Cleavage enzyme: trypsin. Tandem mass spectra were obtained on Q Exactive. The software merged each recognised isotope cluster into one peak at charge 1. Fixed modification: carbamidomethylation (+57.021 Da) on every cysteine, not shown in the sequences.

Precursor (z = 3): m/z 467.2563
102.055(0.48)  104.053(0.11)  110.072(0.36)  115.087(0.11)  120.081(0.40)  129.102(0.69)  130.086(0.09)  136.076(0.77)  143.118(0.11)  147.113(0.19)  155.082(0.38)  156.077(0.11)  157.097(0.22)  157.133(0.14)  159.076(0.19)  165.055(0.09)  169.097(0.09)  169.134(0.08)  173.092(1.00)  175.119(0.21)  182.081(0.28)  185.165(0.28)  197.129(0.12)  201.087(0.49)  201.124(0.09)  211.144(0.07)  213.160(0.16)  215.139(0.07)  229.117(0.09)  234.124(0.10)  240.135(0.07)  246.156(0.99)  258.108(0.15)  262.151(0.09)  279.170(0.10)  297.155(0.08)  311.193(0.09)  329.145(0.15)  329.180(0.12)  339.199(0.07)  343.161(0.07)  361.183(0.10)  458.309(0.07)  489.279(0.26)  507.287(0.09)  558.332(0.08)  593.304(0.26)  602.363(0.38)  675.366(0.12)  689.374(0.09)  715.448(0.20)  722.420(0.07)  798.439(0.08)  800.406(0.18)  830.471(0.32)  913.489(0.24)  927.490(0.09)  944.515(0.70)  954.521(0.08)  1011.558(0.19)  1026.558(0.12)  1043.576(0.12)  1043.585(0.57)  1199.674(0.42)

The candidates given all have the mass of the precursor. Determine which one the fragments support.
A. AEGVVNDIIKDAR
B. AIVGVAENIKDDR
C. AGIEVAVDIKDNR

Choice A, AEGVVNDIIKDAR. Matches among the b and y ions: 12 for A, 1 for B and 1 for C.

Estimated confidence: 99%
Fragment matches: 175.119 = y1; 246.156 = y2; 361.183 = y3; 489.279 = y4; 602.363 = y5; 715.448 = y6; 830.471 = y7; 944.515 = y8; 1043.585 = y9; 1199.674 = y11; 201.087 = b2; 258.108 = b3; 927.490 = y8-17; 1026.558 = y9-17; 173.092 = a2; 129.102 = int. GV-28; 157.097 = int. GV; 201.124 = int. DI-28; 229.117 = int. DI; 329.145 = int. VND; 343.161 = int. NDI; 102.055 = E immonium